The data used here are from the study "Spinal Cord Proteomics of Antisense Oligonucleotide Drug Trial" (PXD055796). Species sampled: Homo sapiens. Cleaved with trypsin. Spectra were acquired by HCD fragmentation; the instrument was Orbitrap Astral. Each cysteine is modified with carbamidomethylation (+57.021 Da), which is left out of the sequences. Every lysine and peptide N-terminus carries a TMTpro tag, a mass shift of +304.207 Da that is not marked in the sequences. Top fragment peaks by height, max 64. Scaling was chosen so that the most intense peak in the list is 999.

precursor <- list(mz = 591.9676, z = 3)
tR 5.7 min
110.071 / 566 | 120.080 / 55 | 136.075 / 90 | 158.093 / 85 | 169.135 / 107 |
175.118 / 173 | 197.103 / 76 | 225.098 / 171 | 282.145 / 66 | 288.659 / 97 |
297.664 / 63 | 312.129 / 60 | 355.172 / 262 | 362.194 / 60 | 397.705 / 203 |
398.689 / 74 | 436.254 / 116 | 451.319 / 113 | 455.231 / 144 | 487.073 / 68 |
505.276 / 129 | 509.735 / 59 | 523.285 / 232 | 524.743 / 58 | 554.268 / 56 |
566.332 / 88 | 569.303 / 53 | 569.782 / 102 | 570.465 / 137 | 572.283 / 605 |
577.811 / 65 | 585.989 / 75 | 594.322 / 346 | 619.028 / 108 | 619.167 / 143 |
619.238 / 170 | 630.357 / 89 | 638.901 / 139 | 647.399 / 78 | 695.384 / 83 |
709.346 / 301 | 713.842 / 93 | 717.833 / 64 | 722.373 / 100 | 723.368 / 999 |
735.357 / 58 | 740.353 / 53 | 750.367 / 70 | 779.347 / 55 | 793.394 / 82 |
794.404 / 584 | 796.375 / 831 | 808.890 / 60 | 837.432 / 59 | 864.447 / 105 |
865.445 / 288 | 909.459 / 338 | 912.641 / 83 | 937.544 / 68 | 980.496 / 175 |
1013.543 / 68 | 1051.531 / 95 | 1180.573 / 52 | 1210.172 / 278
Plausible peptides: {"MSAEAALSHSYFR": "99%"}
Mods: only the fixed ones
Formula: C72[13C]7H121N19[15N]2O23S
Monoisotopic mass: 1772.8840 Da
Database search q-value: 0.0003
Protein match: Cyclin-dependent kinase 18 (CDK18, Q07002)
Residues: 414-426
Observed mass: 1772.881 Da
Fragment assignments: imm. H (110.071), imm. F (120.080), imm. Y (136.075), y1-NH3 (158.093), y1 (175.118), int(SH-CO) (197.103), int(SH) (225.098), int(SHS) (312.129), y5 2+ (355.172), y6 2+ (398.689), b1 (436.254), y7 2+ (455.231), b2-H2O (505.276), b2 (523.285), y4-H2O (554.268), a3 (566.332), y4 (572.283), b3 (594.322), y5 (709.346), b4 (723.368), y6-NH3 (779.347), b5 (794.404), y6 (796.375), b6 (865.445), y7 (909.459), y8 (980.496), y9 (1051.531), y10 (1180.573)